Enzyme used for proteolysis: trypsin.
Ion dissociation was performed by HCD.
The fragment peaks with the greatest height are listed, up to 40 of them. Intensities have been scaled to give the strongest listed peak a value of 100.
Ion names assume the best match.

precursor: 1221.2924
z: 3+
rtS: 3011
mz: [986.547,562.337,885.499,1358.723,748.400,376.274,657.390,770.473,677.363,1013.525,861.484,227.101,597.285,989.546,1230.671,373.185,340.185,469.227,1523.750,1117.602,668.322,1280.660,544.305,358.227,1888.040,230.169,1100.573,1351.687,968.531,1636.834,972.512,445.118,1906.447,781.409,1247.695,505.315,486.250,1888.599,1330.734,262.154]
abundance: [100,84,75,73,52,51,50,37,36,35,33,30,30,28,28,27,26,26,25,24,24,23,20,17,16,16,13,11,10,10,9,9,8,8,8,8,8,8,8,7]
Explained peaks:
376.274: y1
505.315: y2
562.337: y3
677.363: y4
748.400: y5
861.484: y6
989.546: y7
1117.602: y8
1280.660: y9
1351.687: y10
1523.750: y12
1636.834: y13
358.227: b1
544.305: b2
657.390: b3
770.473: b4
885.499: b5
986.547: b6
1230.671: b8
1358.723: b9
972.512: y7-NH3
1100.573: y8-NH3
968.531: b6-H2O
1330.734: a9
227.101: internal-PE
340.185: internal-PEL
373.185: internal-PFQ
469.227: internal-PELE
597.285: internal-PELEQ
668.322: internal-PELEQA
230.169: whole tag
Proposed peptides:
1. (tmt)-QWIIDTPFQPELEQAIGDAYQQLADGEK(tmt) [90%]
Mods: a TMT 6/10/11-plex tag on the N-terminus and a TMT 6/10/11-plex tag on K28 | Chemical formula: C160[13C]8H255N37[15N]2O52 | Calculated mass: 3660.8717 Da | Error: -4.5 ppm | Intensity explained: 90% | Bond coverage: 20 of 27 | Measured neutral mass: 3660.855 Da